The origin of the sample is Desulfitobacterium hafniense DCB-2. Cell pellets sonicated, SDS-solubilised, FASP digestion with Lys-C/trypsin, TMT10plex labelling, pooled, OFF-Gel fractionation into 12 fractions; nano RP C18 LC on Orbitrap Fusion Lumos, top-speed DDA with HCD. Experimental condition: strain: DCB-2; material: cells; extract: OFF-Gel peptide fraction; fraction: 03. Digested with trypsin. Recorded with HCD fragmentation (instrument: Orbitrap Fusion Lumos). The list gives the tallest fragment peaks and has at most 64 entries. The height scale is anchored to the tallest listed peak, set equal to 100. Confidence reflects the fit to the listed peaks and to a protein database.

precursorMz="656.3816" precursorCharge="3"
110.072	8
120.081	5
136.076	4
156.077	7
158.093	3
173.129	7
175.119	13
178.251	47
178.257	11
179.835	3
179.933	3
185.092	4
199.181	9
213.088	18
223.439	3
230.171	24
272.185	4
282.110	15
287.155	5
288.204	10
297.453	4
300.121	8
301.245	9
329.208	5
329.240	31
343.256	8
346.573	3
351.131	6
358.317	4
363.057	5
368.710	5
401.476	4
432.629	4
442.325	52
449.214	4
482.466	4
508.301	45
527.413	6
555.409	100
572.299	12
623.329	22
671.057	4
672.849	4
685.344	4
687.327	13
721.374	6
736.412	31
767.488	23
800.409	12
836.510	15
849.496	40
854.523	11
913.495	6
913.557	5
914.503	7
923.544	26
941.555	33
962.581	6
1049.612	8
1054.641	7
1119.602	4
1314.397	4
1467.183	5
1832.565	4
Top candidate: (+229.16)-VILPDSSILLDHM(+15.99)LR
ID confidence: 0.99
Close rivals: none
Formula: C85[13C]4H152N21[15N]O25S; Mass error: +5.4 ppm; Intensity explained: 76%; Residues the ladder does not order: P4-D5, H12-M13
Fragment ions: 110.072 immonium H; 158.093 y1-NH3; 175.119 y1; 185.092 internal PD-CO; 213.088 internal PD; 230.171 cleaved tag; 282.110 internal PDS-H2O; 288.204 y2; 300.121 internal PDS; 301.245 a1; 329.240 b1; 442.325 b2; 508.301 y4-CH4SO; 527.413 a3; 555.409 b3; 572.299 y4; 623.329 y5-CH4SO; 687.327 y5; 736.412 y6-CH4SO; 767.488 b5; 800.409 y6; 836.510 b6-H2O; 849.496 y7-CH4SO; 854.523 b6; 913.495 y7; 913.557 a7; 914.503 y7 isotope; 923.544 b7-H2O; 941.555 b7; 962.581 y8-CH4SO; 1049.612 y9-CH4SO; 1054.641 b8